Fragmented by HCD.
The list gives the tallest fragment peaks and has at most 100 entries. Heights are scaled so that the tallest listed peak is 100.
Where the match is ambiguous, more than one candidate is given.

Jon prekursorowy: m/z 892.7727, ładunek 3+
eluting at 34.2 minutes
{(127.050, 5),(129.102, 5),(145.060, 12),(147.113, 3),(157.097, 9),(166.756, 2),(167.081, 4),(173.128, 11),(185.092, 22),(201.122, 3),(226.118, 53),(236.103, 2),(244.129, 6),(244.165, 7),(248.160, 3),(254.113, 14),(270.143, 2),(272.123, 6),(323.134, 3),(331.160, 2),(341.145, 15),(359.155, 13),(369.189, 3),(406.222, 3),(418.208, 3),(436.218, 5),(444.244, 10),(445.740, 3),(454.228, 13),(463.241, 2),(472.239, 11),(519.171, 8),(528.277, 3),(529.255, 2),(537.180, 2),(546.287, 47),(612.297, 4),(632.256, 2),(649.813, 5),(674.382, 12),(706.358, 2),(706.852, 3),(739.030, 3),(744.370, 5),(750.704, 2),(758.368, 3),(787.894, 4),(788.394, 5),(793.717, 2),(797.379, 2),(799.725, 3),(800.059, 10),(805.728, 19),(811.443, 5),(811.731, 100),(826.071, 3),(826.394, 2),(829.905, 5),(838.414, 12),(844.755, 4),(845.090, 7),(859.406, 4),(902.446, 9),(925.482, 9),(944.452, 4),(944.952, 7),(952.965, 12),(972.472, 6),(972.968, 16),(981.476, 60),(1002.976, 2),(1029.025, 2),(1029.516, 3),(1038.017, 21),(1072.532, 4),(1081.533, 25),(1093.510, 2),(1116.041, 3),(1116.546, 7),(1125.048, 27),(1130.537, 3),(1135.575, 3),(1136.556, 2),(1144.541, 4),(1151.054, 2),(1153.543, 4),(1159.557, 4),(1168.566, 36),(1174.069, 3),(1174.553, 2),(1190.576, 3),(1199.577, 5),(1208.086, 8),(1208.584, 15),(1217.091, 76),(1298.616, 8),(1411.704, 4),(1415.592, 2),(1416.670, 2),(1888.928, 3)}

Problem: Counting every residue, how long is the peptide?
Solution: It contains 24 residues.

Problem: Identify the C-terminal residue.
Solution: The residue is lysine (K).

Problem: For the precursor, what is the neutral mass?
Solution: Evaluating 3 × (m/z − 1.00728) gives 2675.296 Da.

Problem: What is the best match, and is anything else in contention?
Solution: [+43.0058]-TVPSSSLGTQTYIC[+57.0215]NVNHKPSNTK (99%)

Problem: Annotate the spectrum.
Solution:
811.731 → y22(3+)
1217.091 → y22(2+)
981.476 → y17(2+)
226.118 → b2-H2O
546.287 → y5
1168.566 → y21(2+)
1125.048 → y20(2+)
1081.533 → y19(2+)
185.092 → internal-PS
1038.017 → y18(2+)
972.968 → y17-NH3(2+)
1208.584 → y22-NH3(2+)
254.113 → internal-PSS-H2O
359.155 → internal-PSSS
674.382 → y6
838.414 → y14(2+)
952.965 → y16(2+)
145.060 → b1
173.128 → internal-SL-CO
472.239 → internal-PSSSL
902.446 → y15(2+)
157.097 → internal-PS-CO
925.482 → y8
1208.086 → y22-H2O(2+)
1298.616 → y11
1116.546 → y20-NH3(2+)
845.090 → y23(3+)+i
944.952 → y16-NH3(2+)+i
272.123 → internal-PSS
244.129 → b2
972.472 → y17-H2O(2+)
788.394 → y13(2+)+i
811.443 → y7
129.102 → y1-H2O
649.813 → y11(2+)
829.905 → y14-NH3(2+)
944.452 → y16-NH3(2+)
1159.557 → y21-H2O(2+)
787.894 → y13(2+)
167.081 → internal-PS-H2O
1072.532 → y19-H2O(2+)
1411.704 → y12
844.755 → y23(3+)
406.222 → y7(2+)
1116.041 → y20-H2O(2+)
147.113 → y1
528.277 → y5-H2O
248.160 → y2
201.122 → internal-SL
463.241 → y8(2+)
706.358 → y12(2+)
331.160 → internal-TQT
529.255 → y5-NH3